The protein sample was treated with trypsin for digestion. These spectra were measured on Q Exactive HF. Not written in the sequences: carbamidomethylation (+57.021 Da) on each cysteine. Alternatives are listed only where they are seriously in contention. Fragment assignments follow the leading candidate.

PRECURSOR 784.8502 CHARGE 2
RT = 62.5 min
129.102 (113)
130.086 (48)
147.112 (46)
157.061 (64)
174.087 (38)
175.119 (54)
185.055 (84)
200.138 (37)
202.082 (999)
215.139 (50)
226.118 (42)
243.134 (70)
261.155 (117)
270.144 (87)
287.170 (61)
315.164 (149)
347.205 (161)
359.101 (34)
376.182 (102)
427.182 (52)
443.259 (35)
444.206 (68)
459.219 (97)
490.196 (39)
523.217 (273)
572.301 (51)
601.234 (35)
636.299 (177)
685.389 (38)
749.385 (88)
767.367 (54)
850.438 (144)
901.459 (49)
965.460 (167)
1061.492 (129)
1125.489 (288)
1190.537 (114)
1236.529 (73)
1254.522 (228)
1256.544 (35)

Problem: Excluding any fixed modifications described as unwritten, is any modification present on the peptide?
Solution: Yes, oxidation on M10.

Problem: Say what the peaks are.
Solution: b2 = 202.082; y9 = 1125.489; y4 = 523.217; y10 = 1254.522; y5 = 636.299; y8 = 965.460; b3 = 315.164; y7 = 850.438; y9-CH4SO = 1061.492; y2 = 261.155; y10-CH4SO = 1190.537; y1-H2O = 129.102; y3 = 376.182; y4-CH4SO = 459.219; y6 = 749.385; b2-NH3 = 185.055; y10-H2O = 1236.529; internal IE = 243.134; b4 = 444.206; a3 = 287.170; b4-NH3 = 427.182; y5-CH4SO = 572.301; internal TL = 215.139; y8-CH4SO = 901.459; y1-NH3 = 130.086; y1 = 147.112; internal CDTL = 490.196; a2 = 174.087; y6-CH4SO = 685.389

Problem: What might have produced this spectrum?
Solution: SNIECDTLIM[+15.9949]DNK [confident, 99%]